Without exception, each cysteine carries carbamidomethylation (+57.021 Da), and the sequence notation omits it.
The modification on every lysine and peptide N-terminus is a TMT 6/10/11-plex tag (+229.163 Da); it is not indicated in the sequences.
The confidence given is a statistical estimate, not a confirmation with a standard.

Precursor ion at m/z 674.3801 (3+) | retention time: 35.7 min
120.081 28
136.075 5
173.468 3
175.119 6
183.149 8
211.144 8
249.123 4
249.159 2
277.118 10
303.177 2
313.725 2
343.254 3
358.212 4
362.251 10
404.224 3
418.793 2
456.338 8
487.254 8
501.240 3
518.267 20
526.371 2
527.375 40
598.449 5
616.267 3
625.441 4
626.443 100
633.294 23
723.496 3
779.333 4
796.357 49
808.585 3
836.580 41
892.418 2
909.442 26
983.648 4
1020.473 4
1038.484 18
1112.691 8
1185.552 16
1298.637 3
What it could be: {"LLAVPLFELYDNTQR": 0.99}
Elemental formula: C91[13C]4H150N21[15N]O26 | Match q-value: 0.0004 | Source protein: Cleavage and polyadenylation specificity factor subunit 5 (CTHT_0025930, G0S693) | Protein's organism: Chaetomium thermophilum | Observed mass: 2020.118 Da | Order not shown by the fragments: none
Interpreted peaks: 120.08 immonium F | 136.08 immonium Y | 175.12 y1 | 183.15 internal PL-CO | 211.14 internal PL | 249.12 internal FE-CO | 277.12 internal FE | 303.18 y2 | 343.25 b1 | 358.21 internal PLF | 404.22 y3 | 456.34 b2 | 487.25 internal PLFE | 501.24 y4-NH3 | 518.27 y4 | 527.38 b3 | 598.45 a4 | 616.27 y5-NH3 | 626.44 b4 | 633.29 y5 | 723.50 b5 | 779.33 y6-NH3 | 796.36 y6 | 808.59 a6 | 836.58 b6 | 892.42 y7-NH3 | 909.44 y7 | 983.65 b7 | 1020.47 y8-H2O | 1038.48 y8 | 1112.69 b8 | 1185.55 y9 | 1298.64 y10

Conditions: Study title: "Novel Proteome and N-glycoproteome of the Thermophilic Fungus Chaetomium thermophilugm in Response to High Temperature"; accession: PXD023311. Derived from Thermochaetoides thermophila. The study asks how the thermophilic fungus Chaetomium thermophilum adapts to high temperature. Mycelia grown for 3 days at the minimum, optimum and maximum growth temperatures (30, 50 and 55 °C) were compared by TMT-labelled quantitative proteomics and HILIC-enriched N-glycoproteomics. Recorded for this sample: strain: CGMCC 3.17990; material: mycelium; medium: CCM medium; time: 3 days growth; temperature: 30, 50 and 55 °C mixed in one TMT set; fraction: 2. Proteolysis was carried out with trypsin. Fragmentation: HCD; instrument: Q Exactive Plus.